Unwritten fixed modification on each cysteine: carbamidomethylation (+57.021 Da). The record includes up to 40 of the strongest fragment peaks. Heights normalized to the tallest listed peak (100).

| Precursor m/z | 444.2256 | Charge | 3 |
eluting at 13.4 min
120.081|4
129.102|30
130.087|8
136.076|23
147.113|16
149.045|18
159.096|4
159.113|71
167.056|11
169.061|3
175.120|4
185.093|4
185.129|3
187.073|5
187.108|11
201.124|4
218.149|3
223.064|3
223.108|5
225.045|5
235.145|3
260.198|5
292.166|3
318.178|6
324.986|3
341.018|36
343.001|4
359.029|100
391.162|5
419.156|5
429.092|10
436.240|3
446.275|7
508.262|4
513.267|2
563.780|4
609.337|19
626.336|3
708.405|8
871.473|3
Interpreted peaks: {"y1": 147.113, "y3": 318.178, "y4": 446.275, "y5": 609.337, "y6": 708.405, "y7": 871.473, "y7++": 436.240, "y9++": 508.262, "b2": 187.108, "y1-H2O": 129.102, "y1-NH3": 130.087, "y10-H2O++": 563.780, "a2": 159.113, "immonium Y": 136.076}
Candidates:
- SVEGSYVYKGNK 99%
Calculated monoisotopic mass: 1329.6565 Da
Intensity explained: 46%
Bond coverage: 8 of 11
Measured neutral mass: 1329.655 Da
Order not fixed by the main ion series: S1-V2, G4-S5, G10-N11

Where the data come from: Digestion was done with trypsin. Data were collected on Q Exactive HF.